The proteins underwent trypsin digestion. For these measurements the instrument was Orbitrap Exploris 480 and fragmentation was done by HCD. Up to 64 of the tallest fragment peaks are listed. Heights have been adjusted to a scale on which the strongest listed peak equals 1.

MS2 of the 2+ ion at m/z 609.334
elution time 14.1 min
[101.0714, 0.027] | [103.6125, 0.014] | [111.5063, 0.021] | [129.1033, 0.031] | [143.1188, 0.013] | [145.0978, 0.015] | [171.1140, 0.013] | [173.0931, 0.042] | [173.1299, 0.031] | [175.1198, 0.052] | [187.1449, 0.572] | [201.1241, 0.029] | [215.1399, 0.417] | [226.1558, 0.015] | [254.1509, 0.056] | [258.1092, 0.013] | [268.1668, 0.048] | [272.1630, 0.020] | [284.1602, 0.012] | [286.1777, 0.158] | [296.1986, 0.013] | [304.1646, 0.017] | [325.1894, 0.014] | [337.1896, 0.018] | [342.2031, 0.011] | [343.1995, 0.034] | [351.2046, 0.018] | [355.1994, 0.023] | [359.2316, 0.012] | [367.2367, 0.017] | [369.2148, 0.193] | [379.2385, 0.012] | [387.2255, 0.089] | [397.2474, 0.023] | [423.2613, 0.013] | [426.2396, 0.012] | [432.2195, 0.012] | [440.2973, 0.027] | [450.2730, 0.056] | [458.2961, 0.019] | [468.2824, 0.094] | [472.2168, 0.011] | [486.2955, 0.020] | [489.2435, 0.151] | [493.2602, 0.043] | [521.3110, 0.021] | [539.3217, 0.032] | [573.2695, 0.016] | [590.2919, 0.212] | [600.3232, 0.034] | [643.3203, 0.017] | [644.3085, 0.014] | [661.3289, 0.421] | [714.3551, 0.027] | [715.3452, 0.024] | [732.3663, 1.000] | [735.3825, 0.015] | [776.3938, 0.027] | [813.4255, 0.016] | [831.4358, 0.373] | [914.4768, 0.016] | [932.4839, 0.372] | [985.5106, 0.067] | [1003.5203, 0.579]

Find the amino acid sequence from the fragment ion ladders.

A precursor at m/z 609.334 with charge 2+ means a neutral mass of 1216.653 Da.

y ladder, read from the C-terminal end, beginning with water plus a proton (19.018):
y1 175.1198: +156.1020 = R
y2 304.1646: +129.0448 = E
y3 432.2195: +128.0549 = Q
y4 489.2435: +57.0240 = G
y5 590.2919: +101.0484 = T
y6 661.3289: +71.0370 = A
y7 732.3663: +71.0374 = A
y8 831.4358: +99.0695 = V
y9 932.4839: +101.0481 = T
y10 1003.5203: +71.0364 = A
MH+ - last y ion: 214.14 = a gap (could be L/I + T, in either order)

b ladder (N-terminus first), start = proton (1.007):
b2 215.1399: +214.1326 = a gap (could be L/I + T, in either order)
b3 286.1777: +71.0378 = A
b4 387.2255: +101.0478 = T
b5 486.2955: +99.0700 = V

The steps fix [214.1326 Da]ATVAATGQER, where a mass stands for residues that they leave open.

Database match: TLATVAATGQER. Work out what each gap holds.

TL accounts for the 214.1326 gap (calc. 214.132).
Whole peptide: calculated 1216.641 Da, measured 1216.653.

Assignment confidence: secure, 99%
Peak assignments: 175.1198 is y1; 304.1646 is y2; 432.2195 is y3; 489.2435 is y4; 590.2919 is y5; 661.3289 is y6; 732.3663 is y7; 831.4358 is y8; 932.4839 is y9; 1003.5203 is y10; 215.1399 is b2; 286.1777 is b3; 387.2255 is b4; 486.2955 is b5; 472.2168 is y4-NH3; 573.2695 is y5-NH3; 643.3203 is y6-H2O; 644.3085 is y6-NH3; 714.3551 is y7-H2O; 715.3452 is y7-NH3; 813.4255 is y8-H2O; 985.5106 is y10-H2O; 493.2602 is y10-H2O++; 268.1668 is b3-H2O; 369.2148 is b4-H2O; 468.2824 is b5-H2O; 539.3217 is b6-H2O; 187.1449 is a2; 359.2316 is a4; 458.2961 is a5; 600.3232 is p-H2O++; 143.1188 is int VA-CO; 145.0978 is int AT-CO; 171.1140 is int VA; 173.0931 is int AT; 173.1299 is int TV-CO; 201.1241 is int TV; 254.1509 is int ATV-H2O; 258.1092 is int QE; 272.1630 is int ATV; 343.1995 is int ATVA; 101.0714 is immonium Q